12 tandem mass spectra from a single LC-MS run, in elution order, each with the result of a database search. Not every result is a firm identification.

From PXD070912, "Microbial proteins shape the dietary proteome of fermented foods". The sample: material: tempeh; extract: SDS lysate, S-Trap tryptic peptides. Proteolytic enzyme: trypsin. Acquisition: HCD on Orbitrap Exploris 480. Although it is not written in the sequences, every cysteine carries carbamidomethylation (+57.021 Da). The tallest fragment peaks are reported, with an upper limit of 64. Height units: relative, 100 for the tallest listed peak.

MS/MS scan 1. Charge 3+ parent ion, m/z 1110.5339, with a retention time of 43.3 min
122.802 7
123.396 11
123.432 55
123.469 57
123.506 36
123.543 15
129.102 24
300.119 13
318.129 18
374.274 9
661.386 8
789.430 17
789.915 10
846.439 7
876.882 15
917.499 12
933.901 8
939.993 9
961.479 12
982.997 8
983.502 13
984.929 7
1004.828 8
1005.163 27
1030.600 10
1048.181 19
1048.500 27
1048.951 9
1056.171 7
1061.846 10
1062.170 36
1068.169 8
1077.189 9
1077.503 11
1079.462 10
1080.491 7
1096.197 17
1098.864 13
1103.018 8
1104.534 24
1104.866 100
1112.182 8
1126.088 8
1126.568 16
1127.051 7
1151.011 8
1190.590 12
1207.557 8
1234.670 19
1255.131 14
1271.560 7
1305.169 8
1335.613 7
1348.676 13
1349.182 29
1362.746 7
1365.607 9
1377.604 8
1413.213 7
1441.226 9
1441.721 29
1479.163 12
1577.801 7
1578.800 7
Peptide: TSEMGQSTKESAQSGKDNTQGFLQQTGEKVK [99%]
Precursor mass error: -1.3 ppm | Bond coverage: 15 of 30
Annotation:
374.274 → y3 +KVK
661.386 → y6 +TGE
917.499 → y8 +QQ
1030.600 → y9 +L
1234.670 → y11 +GF
1362.746 → y12 +Q
1577.801 → y14 +NT
789.430 → y14++
982.997 → y18++
1126.088 → y21++ +SAQ
1190.590 → y22++ +E
1305.169 → y24++ +TK
1348.676 → y25++ +S
1441.226 → y27++ +GQ
1004.828 → y28+++ +M
318.129 → b3 +TSE
1079.462 → b10
1365.607 → b13 +SAQ
876.882 → b17++
933.901 → b18++ +N
129.102 → y1-H2O
300.119 → b3-H2O
1104.534 → parent-H2O+++
1104.866 → parent-NH3+++
983.502 → y18++ isotope
1005.163 → y28+++ isotope
1349.182 → y25++ isotope
1441.721 → y27++ isotope
1578.800 → y14 isotope

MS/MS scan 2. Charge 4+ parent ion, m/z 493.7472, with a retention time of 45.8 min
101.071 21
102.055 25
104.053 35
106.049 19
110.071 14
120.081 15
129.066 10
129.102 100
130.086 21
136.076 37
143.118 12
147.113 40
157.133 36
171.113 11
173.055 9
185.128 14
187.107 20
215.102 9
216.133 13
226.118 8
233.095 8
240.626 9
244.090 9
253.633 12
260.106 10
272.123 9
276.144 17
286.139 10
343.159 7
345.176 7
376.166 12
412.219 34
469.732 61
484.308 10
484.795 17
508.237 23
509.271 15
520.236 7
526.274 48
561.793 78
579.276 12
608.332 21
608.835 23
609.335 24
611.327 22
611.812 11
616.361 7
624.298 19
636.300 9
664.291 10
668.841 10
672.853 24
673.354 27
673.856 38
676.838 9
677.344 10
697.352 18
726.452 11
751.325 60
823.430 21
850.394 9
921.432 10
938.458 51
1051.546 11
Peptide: YLHHRGSSIAVNATTGCK [90%]
Precursor mass error: -7.5 ppm | Bond coverage: 5 of 17
Annotation:
147.113 → y1 +K
938.458 → b8
469.732 → b8++
1051.546 → b9 +I
526.274 → b9++
561.793 → b10++ +A
611.327 → b11++ +V
129.102 → y1-H2O
130.086 → y1-NH3
110.071 → imm H
136.076 → imm Y
Probably co-isolated: SKEYAGDVALNAKDYAQK, charge 4, m/z 493.50; its peaks: b2 216.133, b3 345.176, b4 508.237, y4 509.271, b5 579.276, y5 624.298, b6 636.300, b7 751.325, y7 823.430, b8 850.394, b9 921.432

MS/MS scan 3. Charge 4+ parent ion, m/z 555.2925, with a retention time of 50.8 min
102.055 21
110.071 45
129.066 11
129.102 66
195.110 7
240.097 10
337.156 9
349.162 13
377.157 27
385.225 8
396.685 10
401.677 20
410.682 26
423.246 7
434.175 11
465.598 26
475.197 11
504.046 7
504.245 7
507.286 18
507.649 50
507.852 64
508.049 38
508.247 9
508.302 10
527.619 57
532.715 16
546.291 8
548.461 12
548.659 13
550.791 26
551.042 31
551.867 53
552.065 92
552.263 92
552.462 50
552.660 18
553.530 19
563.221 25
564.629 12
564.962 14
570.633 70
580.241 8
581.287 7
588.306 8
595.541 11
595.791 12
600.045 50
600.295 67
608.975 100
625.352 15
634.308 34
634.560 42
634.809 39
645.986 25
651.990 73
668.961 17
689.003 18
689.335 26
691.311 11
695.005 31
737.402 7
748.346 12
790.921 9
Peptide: EGKDTTLGKLGELKDSAADAAK [60%]
Annotation:
546.291 → y6
748.346 → y8 +DS
588.306 → y12++
737.402 → y15++ +GKL
550.791 → b11++
129.102 → y1-H2O
102.055 → a1
551.042 → parent-NH3++++

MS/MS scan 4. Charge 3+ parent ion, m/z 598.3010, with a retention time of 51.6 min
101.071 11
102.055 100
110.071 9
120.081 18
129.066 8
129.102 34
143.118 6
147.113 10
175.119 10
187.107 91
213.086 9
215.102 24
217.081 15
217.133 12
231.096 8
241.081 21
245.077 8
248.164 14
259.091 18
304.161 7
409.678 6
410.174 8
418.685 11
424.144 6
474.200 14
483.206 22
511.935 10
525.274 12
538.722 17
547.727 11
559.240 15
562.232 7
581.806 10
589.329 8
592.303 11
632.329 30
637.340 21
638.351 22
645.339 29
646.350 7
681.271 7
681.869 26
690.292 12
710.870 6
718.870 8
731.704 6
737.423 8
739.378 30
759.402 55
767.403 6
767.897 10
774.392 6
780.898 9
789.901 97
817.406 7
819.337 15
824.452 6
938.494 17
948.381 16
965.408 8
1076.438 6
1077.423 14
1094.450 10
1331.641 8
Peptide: DVTDVTGDRGVTVTETK [90%]
Precursor mass error: -2.2 ppm | Bond coverage: 7 of 16
Annotation:
147.113 → y1 +K
248.164 → y2 +T
581.806 → y11++
632.329 → y12++ +T
681.869 → y13++ +V
739.378 → y14++ +D
789.901 → y15++ +T
215.102 → b2 +DV
129.102 → y1-H2O
780.898 → y15-H2O++
187.107 → a2
592.303 → parent-H2O+++
102.055 → imm E

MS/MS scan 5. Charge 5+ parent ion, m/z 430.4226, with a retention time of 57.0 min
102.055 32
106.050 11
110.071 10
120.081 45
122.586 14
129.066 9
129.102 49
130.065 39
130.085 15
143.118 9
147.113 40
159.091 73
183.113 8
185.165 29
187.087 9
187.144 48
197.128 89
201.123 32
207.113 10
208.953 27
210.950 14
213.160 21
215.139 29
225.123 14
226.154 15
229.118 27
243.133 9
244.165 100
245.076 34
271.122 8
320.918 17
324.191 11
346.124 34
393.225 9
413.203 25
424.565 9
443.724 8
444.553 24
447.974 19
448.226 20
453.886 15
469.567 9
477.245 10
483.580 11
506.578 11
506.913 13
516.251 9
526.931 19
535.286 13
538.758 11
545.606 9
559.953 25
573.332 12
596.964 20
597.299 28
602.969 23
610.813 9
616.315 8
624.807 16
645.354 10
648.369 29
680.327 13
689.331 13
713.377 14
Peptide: ELVEVGHGDKKNEPWWPK [90%]
Precursor mass error: -1.6 ppm | Bond coverage: 7 of 17
Annotation:
147.113 → y1 +K
244.165 → y2 +P
122.586 → y2++
713.377 → y5 +PWW
526.931 → y13+++
559.953 → y14+++ +V
602.969 → y15+++ +E
243.133 → b2 +EL
129.102 → y1-H2O
130.085 → y1-NH3
226.154 → y2-H2O
207.113 → y3-NH3++
413.203 → y6-NH3++
225.123 → b2-H2O
324.191 → b3-H2O
102.055 → a1
215.139 → a2
110.071 → imm H
159.091 → imm W

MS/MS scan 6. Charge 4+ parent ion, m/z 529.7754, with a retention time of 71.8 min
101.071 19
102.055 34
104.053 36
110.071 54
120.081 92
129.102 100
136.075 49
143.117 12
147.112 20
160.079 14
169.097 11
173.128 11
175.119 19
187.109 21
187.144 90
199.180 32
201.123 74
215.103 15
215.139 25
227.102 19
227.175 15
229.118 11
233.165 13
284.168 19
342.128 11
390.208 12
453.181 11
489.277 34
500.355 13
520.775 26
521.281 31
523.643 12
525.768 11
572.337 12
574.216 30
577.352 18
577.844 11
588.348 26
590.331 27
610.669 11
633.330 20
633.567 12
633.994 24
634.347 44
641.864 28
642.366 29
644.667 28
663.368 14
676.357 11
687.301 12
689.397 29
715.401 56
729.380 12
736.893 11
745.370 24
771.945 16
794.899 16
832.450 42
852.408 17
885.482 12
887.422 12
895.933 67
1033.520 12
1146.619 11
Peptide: MTDPEIFEQRYPVILHK [90%]
Precursor mass error: -4.6 ppm | Bond coverage: 7 of 16
Annotation:
147.112 → y1 +K
284.168 → y2 +H
577.352 → y9++
641.864 → y10++ +E
715.401 → y11++ +F
771.945 → y12++ +I
590.331 → y14+++ +PE
574.216 → b5
687.301 → b6 +I
129.102 → y1-H2O
342.128 → DPE internal
101.071 → imm Q
102.055 → imm E
104.053 → imm M
110.071 → imm H
120.081 → imm F
136.075 → imm Y
642.366 → y10++ isotope

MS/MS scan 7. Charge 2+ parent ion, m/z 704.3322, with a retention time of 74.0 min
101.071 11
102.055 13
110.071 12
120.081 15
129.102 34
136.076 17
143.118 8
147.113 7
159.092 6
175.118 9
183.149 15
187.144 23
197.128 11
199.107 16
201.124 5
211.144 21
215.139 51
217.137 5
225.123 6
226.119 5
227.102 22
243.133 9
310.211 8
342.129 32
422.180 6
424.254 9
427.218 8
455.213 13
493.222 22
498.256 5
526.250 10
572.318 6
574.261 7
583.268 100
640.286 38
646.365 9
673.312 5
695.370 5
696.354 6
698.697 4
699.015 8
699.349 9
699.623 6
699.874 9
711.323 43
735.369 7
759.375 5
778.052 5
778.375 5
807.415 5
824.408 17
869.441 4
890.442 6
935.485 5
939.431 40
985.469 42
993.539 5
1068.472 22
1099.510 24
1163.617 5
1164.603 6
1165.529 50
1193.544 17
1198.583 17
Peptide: EIPEDLAFACSR [99%]
Precursor mass error: -0.1 ppm | Bond coverage: 9 of 11
Annotation:
175.118 → y1 +R
422.180 → y3 +CS
493.222 → y4 +A
640.286 → y5 +F
711.323 → y6 +A
824.408 → y7 +L
939.431 → y8 +D
1068.472 → y9 +E
1165.529 → y10 +P
583.268 → y10++
243.133 → b2 +EI
574.261 → y10-H2O++
225.123 → b2-H2O
102.055 → a1
215.139 → a2
183.149 → IP-CO internal
199.107 → PE-CO internal
211.144 → IP internal
227.102 → PE internal
342.129 → PED internal
455.213 → IPED internal
526.250 → PEDLA internal
120.081 → imm F

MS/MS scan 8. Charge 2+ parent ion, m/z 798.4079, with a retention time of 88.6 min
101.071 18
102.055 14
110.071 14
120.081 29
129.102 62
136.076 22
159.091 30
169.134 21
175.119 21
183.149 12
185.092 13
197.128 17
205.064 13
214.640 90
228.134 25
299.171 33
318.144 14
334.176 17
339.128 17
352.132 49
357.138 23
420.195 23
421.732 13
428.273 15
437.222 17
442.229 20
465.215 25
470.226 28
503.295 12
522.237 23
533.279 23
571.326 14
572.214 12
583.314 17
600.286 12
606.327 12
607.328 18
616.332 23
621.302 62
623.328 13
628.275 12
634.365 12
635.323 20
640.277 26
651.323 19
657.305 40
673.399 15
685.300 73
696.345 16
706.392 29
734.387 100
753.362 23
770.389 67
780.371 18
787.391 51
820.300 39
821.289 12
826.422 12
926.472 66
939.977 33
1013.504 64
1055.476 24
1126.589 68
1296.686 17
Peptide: DPSGILSPYTYNLR [90%]
Precursor mass error: +1.3 ppm | Bond coverage: 6 of 13
Annotation:
175.119 → y1 +R
926.472 → y7
1013.504 → y8 +S
1126.589 → y9 +L
1296.686 → y11 +GI
357.138 → b4
470.226 → b5 +I
583.314 → b6 +L
339.128 → b4-H2O
185.092 → a2
442.229 → a5
136.076 → imm Y

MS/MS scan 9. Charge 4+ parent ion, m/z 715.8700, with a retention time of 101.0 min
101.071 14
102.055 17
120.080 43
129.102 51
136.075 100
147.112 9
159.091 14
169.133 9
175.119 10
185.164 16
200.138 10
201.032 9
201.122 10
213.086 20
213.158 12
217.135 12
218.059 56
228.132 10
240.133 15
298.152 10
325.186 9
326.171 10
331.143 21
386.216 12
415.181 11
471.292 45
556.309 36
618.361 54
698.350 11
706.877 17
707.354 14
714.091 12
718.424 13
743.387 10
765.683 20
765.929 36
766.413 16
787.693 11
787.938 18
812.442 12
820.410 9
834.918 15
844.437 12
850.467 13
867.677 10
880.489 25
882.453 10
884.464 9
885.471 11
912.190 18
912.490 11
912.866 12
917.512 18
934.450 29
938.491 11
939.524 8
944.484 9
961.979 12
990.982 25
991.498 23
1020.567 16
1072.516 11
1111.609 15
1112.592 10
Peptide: WKAPLIDNPDFKDDPDLYVFPNLK [90%]
Precursor mass error: +0.9 ppm | Bond coverage: 8 of 23
Annotation:
147.112 → y1 +K
471.292 → y4 +PNL
618.361 → y5 +F
880.489 → y7 +YV
961.979 → y16++
386.216 → b3 +WKA
938.491 → b8
934.450 → b16++
990.982 → b17++ +L
1072.516 → b18++ +Y
129.102 → y1-H2O
298.152 → b2-NH3
325.186 → PNL internal
326.171 → PDL internal
120.080 → imm F
136.075 → imm Y
159.091 → imm W

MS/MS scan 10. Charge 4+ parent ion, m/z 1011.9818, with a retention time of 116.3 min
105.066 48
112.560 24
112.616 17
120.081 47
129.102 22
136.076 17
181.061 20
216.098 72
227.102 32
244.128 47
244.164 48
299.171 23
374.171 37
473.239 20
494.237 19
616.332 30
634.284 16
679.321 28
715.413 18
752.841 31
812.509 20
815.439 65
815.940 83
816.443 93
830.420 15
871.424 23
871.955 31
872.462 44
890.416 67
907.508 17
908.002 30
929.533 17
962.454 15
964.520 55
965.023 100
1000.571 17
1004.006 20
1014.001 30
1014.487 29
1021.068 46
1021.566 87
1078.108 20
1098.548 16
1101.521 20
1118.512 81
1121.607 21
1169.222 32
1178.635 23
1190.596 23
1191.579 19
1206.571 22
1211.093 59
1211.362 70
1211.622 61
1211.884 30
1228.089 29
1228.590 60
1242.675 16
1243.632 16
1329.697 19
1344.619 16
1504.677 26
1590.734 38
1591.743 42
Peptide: [Acetyl]-ADRFFPNPMPEFVPETTPSTPQEEEEALTVGDSLPK [90%]
Precursor mass error: -0.1 ppm | Bond coverage: 14 of 35
Annotation:
244.164 → y2 +PK
616.332 → y6
715.413 → y7 +V
816.443 → y8 +T
929.533 → y9 +L
1000.571 → y10 +A
871.424 → y16++
1014.001 → y19++ +PST
1228.089 → y23++
679.321 → b5
890.416 → b7 +PN
494.237 → b8++ +P
1118.512 → b9 +M
1344.619 → b11 +PE
1590.734 → b13 +FV
129.102 → y1-H2O
374.171 → PEF internal
473.239 → PEFV internal
120.081 → imm F
1228.590 → y23++ isotope
1591.743 → b13 isotope

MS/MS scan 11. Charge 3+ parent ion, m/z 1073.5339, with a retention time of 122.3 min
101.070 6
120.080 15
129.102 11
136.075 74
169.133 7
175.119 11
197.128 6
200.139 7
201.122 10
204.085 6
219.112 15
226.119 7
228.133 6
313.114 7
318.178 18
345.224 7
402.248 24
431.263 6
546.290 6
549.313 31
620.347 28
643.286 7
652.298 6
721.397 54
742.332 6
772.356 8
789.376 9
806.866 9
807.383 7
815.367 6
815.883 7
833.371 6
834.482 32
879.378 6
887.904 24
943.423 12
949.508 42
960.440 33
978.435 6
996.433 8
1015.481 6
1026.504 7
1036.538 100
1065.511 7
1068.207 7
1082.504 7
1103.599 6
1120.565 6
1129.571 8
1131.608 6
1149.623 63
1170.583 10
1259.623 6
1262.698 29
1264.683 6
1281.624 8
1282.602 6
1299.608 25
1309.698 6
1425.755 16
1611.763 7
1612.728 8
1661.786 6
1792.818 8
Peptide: DFVLDNEGNPLSNGGTYYILSDITAFGGIR [90%]
Precursor mass error: +7.2 ppm | Bond coverage: 12 of 29
Annotation:
175.119 → y1 +R
345.224 → y3 +GI
402.248 → y4 +G
549.313 → y5 +F
620.347 → y6 +A
721.397 → y7 +T
834.482 → y8 +I
949.508 → y9 +D
1036.538 → y10 +S
1149.623 → y11 +L
1262.698 → y12 +I
833.371 → b7
1131.608 → y11-H2O
1612.728 → b16-H2O
201.122 → LS internal
219.112 → AF internal
228.133 → GGI internal
120.080 → imm F
136.075 → imm Y

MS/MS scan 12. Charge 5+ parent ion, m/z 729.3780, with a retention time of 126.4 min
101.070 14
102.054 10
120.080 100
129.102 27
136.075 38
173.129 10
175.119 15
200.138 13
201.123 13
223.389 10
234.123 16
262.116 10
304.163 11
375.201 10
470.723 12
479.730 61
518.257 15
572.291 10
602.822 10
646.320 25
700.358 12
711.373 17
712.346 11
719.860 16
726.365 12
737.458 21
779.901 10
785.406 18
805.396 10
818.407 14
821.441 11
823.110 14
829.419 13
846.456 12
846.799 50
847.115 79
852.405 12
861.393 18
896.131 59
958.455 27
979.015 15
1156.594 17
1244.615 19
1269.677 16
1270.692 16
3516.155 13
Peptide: NFLAGEKDNVVRQIERQVQELAFPGSAQDVER [90%]
Precursor mass error: -0.4 ppm | Bond coverage: 11 of 31
Annotation:
175.119 → y1 +R
304.163 → y2 +E
518.257 → y4 +DV
646.320 → y5 +Q
861.393 → y8 +GSA
958.455 → y9 +P
479.730 → y9++
262.116 → b2 +NF
375.201 → b3 +L
785.406 → b20+++
823.110 → b21+++ +L
1269.677 → b22++ +A
846.799 → b22+++
470.723 → y9-H2O++
234.123 → a2
101.070 → imm Q
102.054 → imm E
120.080 → imm F